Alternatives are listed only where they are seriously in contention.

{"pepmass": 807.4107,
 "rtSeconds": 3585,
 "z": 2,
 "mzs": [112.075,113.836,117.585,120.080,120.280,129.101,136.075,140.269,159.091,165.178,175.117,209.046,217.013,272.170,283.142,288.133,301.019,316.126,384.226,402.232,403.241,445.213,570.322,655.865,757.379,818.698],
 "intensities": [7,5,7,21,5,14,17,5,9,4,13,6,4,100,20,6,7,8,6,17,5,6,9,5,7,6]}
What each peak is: 272.170 (y2), 175.117 (y1), 159.091 (W immonium), 316.126 (b2), 757.379 (y6), 288.133 (a2)
Best candidate: WESVLNKLEQDPR (high)
Modified residues: none | Chemical formula: C71H112N20O23 | Calculated mass: 1612.8209 Da | Mass error: -8.7 ppm | Matched intensity: 45% | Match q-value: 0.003 | Protein: Pup deamidase/depupylase (dop, A0A0K2GGI6) | Taxon: Nitrospira moscoviensis

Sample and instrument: Source organism: Nitrospira moscoviensis. Recorded for this sample: run type: fraction series; strain: M-1; genome: NZ_CP011801.1; material: cells; medium: NOB mineral salts medium with nitrite; setting: membrane bioreactor, steady state; extract: soluble protein fraction, high pH reversed-phase fractionated; fraction: high pH fraction 5. The peptides come from proteins digested with trypsin. Instrument | Q Exactive.